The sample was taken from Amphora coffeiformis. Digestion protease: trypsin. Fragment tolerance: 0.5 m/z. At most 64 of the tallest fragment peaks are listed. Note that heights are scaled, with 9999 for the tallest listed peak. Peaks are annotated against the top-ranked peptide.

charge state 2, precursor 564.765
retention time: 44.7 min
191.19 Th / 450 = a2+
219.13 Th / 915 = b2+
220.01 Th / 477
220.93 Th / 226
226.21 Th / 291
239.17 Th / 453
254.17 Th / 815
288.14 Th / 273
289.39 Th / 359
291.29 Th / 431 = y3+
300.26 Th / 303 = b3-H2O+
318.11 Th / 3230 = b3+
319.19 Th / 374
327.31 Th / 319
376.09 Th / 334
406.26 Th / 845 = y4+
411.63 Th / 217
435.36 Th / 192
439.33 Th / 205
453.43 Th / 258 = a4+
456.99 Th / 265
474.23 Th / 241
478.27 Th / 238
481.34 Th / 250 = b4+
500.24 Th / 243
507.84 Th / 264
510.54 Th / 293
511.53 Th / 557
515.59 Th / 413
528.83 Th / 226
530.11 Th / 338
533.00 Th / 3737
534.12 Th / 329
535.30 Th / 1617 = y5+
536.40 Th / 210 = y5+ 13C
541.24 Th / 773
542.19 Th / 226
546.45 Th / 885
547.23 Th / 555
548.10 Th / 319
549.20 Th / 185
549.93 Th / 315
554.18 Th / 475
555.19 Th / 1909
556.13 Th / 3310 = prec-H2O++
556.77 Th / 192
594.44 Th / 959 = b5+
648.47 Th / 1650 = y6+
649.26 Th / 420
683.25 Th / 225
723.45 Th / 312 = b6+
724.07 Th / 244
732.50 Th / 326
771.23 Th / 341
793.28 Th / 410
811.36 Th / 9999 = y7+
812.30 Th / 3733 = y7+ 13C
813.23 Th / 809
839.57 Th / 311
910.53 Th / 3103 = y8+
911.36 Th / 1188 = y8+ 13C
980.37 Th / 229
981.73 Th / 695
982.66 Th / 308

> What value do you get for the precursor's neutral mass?
Mass (neutral) 1127.515 Da, computed as (m/z − 1.00728) × 2.

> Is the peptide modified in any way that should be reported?
Yes. Modification(s): oxidation on M1.

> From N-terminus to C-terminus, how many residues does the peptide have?
Residue count: 10.

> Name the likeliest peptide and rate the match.
* M[Oxidation]AVYLEDGSK 0.99